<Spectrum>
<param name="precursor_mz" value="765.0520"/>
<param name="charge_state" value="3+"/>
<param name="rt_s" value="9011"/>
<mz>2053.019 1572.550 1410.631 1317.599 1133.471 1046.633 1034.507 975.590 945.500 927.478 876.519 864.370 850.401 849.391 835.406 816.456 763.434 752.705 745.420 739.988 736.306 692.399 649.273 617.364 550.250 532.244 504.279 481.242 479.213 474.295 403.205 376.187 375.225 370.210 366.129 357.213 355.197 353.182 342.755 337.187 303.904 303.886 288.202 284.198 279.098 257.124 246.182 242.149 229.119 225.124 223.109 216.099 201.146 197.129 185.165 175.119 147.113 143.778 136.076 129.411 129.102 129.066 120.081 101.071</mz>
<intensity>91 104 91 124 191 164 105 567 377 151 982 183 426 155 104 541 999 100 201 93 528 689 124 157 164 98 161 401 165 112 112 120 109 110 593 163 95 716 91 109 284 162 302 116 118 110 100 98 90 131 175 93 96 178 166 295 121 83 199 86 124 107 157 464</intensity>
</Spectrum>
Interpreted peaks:
- 147.113: y1
- 246.182: y2
- 375.225: y3
- 474.295: y4
- 692.399: y6
- 763.434: y7
- 876.519: y8
- 975.590: y9
- 1046.633: y10
- 366.129: b3
- 479.213: b4
- 550.250: b5
- 864.370: b8
- 1133.471: b11
- 1317.599: b13
- 129.102: y1-H2O
- 357.213: y3-H2O
- 745.420: y7-H2O
- 532.244: b5-H2O
- 223.109: a2
- 229.119: int DI
- 242.149: int GLA
- 279.098: int YD
- 284.198: int LAV
- 376.187: int FVE
- 101.071: imm Q
- 120.081: imm F
- 136.076: imm Y
Possible sequences:
1) SYDIAQDAPDGLAVLAAFVEVK at M+1 | highly likely
Modified residues: none
Monoisotopic mass: 2291.1685 Da
Intensity explained: 51%
Cleavages seen: 14 of 21
Protein's organism: Homo sapiens
Neutral mass: 2292.134 Da (M+1 peak)
Order taken from the database: S1-D3, Q6-A8, P9-G11, A17-F18

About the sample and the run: Sample origin: Homo sapiens. Saliva lysed in guanidine/TCEP/chloroacetamide, heated, sonicated, digested with LysC and trypsin, C18 Sep-Pak desalted; 2 h nano-LC on 50 cm C18 column, Q Exactive HF, positive mode, top12 DDA HCD. Sample details: material: stimulated saliva; extract: LysC and trypsin digest; method: nano-LC C18 reversed phase, Q Exactive HF, top12 DDA HCD. Proteolysis was carried out with trypsin. Peptide fragmentation: HCD.